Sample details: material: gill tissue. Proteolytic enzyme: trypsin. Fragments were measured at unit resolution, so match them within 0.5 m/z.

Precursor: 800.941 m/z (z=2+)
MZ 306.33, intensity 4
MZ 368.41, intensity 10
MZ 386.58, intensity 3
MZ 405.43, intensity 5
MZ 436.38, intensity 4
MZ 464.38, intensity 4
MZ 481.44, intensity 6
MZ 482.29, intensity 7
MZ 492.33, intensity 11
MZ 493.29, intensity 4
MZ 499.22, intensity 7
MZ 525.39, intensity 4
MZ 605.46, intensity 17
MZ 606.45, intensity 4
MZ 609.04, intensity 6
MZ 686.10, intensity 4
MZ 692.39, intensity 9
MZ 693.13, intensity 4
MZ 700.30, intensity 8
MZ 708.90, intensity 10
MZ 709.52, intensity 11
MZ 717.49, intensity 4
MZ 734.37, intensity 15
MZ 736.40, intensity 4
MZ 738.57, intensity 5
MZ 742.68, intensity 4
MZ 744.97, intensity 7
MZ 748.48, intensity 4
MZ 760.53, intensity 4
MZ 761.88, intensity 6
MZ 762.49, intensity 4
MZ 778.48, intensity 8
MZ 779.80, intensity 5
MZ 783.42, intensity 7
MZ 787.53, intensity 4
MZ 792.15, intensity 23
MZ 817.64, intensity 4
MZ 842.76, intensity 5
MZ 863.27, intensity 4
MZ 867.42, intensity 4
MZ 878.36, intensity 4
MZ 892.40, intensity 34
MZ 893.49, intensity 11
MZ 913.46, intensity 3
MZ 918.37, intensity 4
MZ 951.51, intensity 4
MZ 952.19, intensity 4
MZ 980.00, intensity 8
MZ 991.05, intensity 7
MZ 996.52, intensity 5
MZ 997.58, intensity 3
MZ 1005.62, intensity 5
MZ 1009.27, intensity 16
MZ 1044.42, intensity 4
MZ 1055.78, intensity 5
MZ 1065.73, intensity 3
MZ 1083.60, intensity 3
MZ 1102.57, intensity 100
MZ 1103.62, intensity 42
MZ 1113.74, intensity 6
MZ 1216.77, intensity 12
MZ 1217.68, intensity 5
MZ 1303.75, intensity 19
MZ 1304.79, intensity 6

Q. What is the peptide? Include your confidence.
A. {"IALSNPISAELSVMR": "99%"}

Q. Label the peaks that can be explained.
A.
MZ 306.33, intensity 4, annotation y2
MZ 368.41, intensity 10, annotation n/a
MZ 386.58, intensity 3, annotation n/a
MZ 405.43, intensity 5, annotation y3
MZ 436.38, intensity 4, annotation n/a
MZ 464.38, intensity 4, annotation n/a
MZ 481.44, intensity 6, annotation b5-H2O
MZ 482.29, intensity 7, annotation b5-NH3
MZ 492.33, intensity 11, annotation y4
MZ 493.29, intensity 4, annotation y4 isotope
MZ 499.22, intensity 7, annotation b5
MZ 525.39, intensity 4, annotation n/a
MZ 605.46, intensity 17, annotation y5
MZ 606.45, intensity 4, annotation y5 isotope
MZ 609.04, intensity 6, annotation y11++
MZ 686.10, intensity 4, annotation n/a
MZ 692.39, intensity 9, annotation b7-NH3
MZ 693.13, intensity 4, annotation n/a
MZ 700.30, intensity 8, annotation n/a
MZ 708.90, intensity 10, annotation y13++
MZ 709.52, intensity 11, annotation b7
MZ 717.49, intensity 4, annotation y6-NH3
MZ 734.37, intensity 15, annotation y6
MZ 736.40, intensity 4, annotation n/a
MZ 738.57, intensity 5, annotation n/a
MZ 742.68, intensity 4, annotation n/a
MZ 744.97, intensity 7, annotation n/a
MZ 748.48, intensity 4, annotation n/a
MZ 760.53, intensity 4, annotation n/a
MZ 761.88, intensity 6, annotation n/a
MZ 762.49, intensity 4, annotation n/a
MZ 778.48, intensity 8, annotation b8-H2O
MZ 779.80, intensity 5, annotation n/a
MZ 783.42, intensity 7, annotation n/a
MZ 787.53, intensity 4, annotation y7-H2O
MZ 792.15, intensity 23, annotation precursor-H2O++
MZ 817.64, intensity 4, annotation n/a
MZ 842.76, intensity 5, annotation n/a
MZ 863.27, intensity 4, annotation n/a
MZ 867.42, intensity 4, annotation b9
MZ 878.36, intensity 4, annotation n/a
MZ 892.40, intensity 34, annotation y8
MZ 893.49, intensity 11, annotation y8 isotope
MZ 913.46, intensity 3, annotation n/a
MZ 918.37, intensity 4, annotation n/a
MZ 951.51, intensity 4, annotation n/a
MZ 952.19, intensity 4, annotation n/a
MZ 980.00, intensity 8, annotation n/a
MZ 991.05, intensity 7, annotation n/a
MZ 996.52, intensity 5, annotation b10
MZ 997.58, intensity 3, annotation b10 isotope
MZ 1005.62, intensity 5, annotation y9
MZ 1009.27, intensity 16, annotation n/a
MZ 1044.42, intensity 4, annotation n/a
MZ 1055.78, intensity 5, annotation n/a
MZ 1065.73, intensity 3, annotation n/a
MZ 1083.60, intensity 3, annotation n/a
MZ 1102.57, intensity 100, annotation y10
MZ 1103.62, intensity 42, annotation y10 isotope
MZ 1113.74, intensity 6, annotation n/a
MZ 1216.77, intensity 12, annotation y11
MZ 1217.68, intensity 5, annotation y11 isotope
MZ 1303.75, intensity 19, annotation y12
MZ 1304.79, intensity 6, annotation y12 isotope

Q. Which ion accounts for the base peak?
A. The peak at m/z 1102.57 is the ion y10, which here means the last 10 residues (PISAELSVMR), charge 1+.

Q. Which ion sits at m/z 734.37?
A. That peak, m/z 734.37, is y6: the last 6 residues (ELSVMR), charge 1+.